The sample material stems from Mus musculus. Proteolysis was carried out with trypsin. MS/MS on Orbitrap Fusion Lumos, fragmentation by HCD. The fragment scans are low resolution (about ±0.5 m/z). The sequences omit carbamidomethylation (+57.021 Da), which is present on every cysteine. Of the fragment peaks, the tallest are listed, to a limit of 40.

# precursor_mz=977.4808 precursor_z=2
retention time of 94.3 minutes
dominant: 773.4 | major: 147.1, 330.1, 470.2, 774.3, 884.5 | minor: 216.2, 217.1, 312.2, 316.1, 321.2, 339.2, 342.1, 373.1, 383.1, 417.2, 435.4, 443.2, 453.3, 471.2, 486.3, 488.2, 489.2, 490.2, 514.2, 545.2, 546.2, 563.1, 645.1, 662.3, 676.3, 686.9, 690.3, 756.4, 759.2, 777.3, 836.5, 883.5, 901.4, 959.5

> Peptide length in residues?
Its length is 17 residues.

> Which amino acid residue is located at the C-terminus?
Lysine, symbol K.

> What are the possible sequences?
LSSSEWSLYQPLQNSSK
Chance of being right: 0.99

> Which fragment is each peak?
147.1	y1 +K
321.2	y3 +SS
435.4	y4 +N
563.1	y5 +Q
676.3	y6 +L
773.4	y7 +P
901.4	y8 +Q
690.3	b6
777.3	b7 +S
216.2	y2-H2O
217.1	y2-NH3
417.2	y4-H2O
545.2	y5-H2O
756.4	y7-NH3
884.5	y8-NH3
486.3	b5-H2O
759.2	b7-H2O
662.3	a6
774.3	y7 iso1

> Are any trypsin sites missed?
It has none.

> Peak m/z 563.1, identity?
The peak at m/z 563.1 belongs to y5, i.e. the last 5 residues (QNSSK), charge 1+.

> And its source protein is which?
Tyrosine-protein phosphatase non-receptor type 13 (Ptpn13, Q64512), residues 928 to 944.

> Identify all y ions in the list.
y1, y3, y4, y5, y6, y7 and y8.